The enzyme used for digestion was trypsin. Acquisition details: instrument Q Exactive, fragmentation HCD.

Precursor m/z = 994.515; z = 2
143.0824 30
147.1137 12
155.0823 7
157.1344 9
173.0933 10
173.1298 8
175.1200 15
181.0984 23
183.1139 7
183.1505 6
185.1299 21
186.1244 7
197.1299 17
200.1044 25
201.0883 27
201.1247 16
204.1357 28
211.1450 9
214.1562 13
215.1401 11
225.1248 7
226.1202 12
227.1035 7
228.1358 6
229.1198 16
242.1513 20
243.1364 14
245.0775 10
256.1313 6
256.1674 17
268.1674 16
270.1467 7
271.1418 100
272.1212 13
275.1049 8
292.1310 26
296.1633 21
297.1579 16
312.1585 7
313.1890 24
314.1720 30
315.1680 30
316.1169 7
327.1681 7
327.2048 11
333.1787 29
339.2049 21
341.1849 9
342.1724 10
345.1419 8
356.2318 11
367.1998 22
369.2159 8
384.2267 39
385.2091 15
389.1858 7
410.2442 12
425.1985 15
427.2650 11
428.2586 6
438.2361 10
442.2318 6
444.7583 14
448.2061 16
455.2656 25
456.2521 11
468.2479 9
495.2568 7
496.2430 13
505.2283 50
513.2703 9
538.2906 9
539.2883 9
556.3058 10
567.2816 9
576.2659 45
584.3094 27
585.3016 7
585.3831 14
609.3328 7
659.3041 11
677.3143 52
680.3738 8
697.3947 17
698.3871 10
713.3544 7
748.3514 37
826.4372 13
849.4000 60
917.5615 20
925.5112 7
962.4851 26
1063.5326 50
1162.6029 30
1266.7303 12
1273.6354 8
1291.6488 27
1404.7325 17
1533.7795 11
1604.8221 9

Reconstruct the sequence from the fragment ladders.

Charge 2+ and m/z 994.515 put the neutral mass of the precursor at 1987.015 Da.

y ions, from the C-terminus, starting at water plus a proton (19.018):
y1 147.1137: +128.0959 = K
y2 204.1357: +57.0220 = G
y3 333.1787: +129.0430 = E
y4 448.2061: +115.0274 = D
y5 505.2283: +57.0222 = G
y6 576.2659: +71.0376 = A
y7 677.3143: +101.0484 = T
y8 748.3514: +71.0371 = A
y9 849.4000: +101.0486 = T
y10 962.4851: +113.0851 = L/I
y11 1063.5326: +101.0475 = T
y12 1162.6029: +99.0703 = V
y13 1291.6488: +129.0459 = E
y14 1404.7325: +113.0837 = L/I
y15 1533.7795: +129.0470 = E
y16 1604.8221: +71.0426 = A
From the last y ion up to MH+: 383.20 = a gap, not read here

The b series goes from the N-terminus, and its starting value is a proton (1.007):
b2 143.0824: +142.0751 = tentatively A + A
b3 271.1418: +128.0594 = Q
b4 384.2267: +113.0849 = L/I
b5 455.2656: +71.0389 = A
b6 584.3094: +129.0438 = E
b7 697.3947: +113.0853 = L/I
b8 826.4372: +129.0425 = E
b9 925.5112: +99.0740 = V

These steps get as far as <gap 142.0751>QLAELEVTLTATAGDEGK, leaving the gaps open. Read L as L or I.

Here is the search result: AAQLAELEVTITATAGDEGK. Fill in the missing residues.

AA weighs 142.074, for the gap of 142.0751.
Peptide mass: 1987.011 Da (calculated).

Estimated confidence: 0.99
Peaks accounted for: 271.1418: b3; 849.4000: y9; 677.3143: y7; 505.2283: y5; 1063.5326: y11; 576.2659: y6; 384.2267: b4; 748.3514: y8; 1162.6029: y12; 314.1720: internal LAE; 143.0824: b2; 315.1680: y3-H2O; 333.1787: y3; 204.1357: y2; 584.3094: b6; 1291.6488: y13; 201.0883: internal AE; 962.4851: y10; 200.1044: internal AQ; 455.2656: b5; 313.1890: internal AQL; 367.1998: b4-NH3; 296.1633: internal LAE-H2O; 185.1299: internal LA; 242.1513: internal QL; 197.1299: internal TI-H2O; 1404.7325: y14; 697.3947: b7; 201.1247: internal VT; 229.1198: internal EV; 448.2061: y4; 243.1364: internal EL; 214.1562: internal QL-CO; 826.4372: b8; 147.1137: y1; 215.1401: internal TI; 1533.7795: y15; 356.2318: a4; 659.3041: y7-H2O; 438.2361: b5-NH3; 173.0933: internal TA; 245.0775: internal DE; 157.1344: internal LA-CO; 567.2816: b6-NH3; 1604.8221: y16; 345.1419: internal TAGD; 173.1298: internal VT-CO; 1273.6354: y13-H2O; 225.1248: internal EL-H2O; 186.1244: y2-H2O; 183.1139: internal VT-H2O; 925.5112: b9; 155.0823: internal TA-H2O; 442.2318: internal QLAE